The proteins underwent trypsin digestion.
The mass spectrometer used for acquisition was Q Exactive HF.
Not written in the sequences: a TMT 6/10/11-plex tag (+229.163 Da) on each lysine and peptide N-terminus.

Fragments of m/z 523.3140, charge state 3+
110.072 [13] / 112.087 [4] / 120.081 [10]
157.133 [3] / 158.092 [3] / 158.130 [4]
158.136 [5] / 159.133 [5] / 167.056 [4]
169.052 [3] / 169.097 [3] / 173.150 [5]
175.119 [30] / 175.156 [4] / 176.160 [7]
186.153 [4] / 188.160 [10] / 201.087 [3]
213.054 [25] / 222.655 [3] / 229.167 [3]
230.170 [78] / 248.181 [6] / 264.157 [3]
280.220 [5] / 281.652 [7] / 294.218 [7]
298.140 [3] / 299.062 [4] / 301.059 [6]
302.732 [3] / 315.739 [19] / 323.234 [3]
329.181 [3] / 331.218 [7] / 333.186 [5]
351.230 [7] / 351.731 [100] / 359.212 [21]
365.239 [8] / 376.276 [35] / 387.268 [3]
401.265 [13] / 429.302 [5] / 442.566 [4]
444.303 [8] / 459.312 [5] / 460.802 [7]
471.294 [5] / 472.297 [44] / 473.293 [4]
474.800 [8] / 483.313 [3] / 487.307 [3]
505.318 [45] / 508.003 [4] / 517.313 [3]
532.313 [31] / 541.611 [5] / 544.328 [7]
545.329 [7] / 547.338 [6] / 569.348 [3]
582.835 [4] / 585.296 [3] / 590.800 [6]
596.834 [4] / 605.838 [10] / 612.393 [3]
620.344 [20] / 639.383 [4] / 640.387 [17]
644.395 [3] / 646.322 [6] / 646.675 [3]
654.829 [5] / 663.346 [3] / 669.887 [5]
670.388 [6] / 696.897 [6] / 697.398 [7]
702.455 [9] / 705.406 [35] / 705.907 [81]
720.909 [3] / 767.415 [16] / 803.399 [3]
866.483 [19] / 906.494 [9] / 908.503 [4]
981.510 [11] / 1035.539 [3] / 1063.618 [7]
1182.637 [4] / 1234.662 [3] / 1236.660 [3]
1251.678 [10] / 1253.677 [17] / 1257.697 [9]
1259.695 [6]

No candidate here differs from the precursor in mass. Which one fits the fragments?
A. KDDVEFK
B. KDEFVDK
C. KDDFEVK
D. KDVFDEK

Select D (KDVFDEK). Matching the b and y ions to the spectrum gives 7 for A, 7 for B, 7 for C and 14 for D.

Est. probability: 0.99
Interpreted peaks: {"120.081": "imm(F)", "230.170": "intact tag", "294.218": "b1^2", "351.731": "b2^2", "376.276": "y1", "401.265": "b3^2", "474.800": "b4^2", "487.307": "y2-18", "505.318": "y2", "517.313": "precursor-18^3", "532.313": "b5^2", "596.834": "b6^2", "620.344": "y3", "702.455": "b2", "767.415": "y4", "866.483": "y5", "981.510": "y6", "1063.618": "b5"}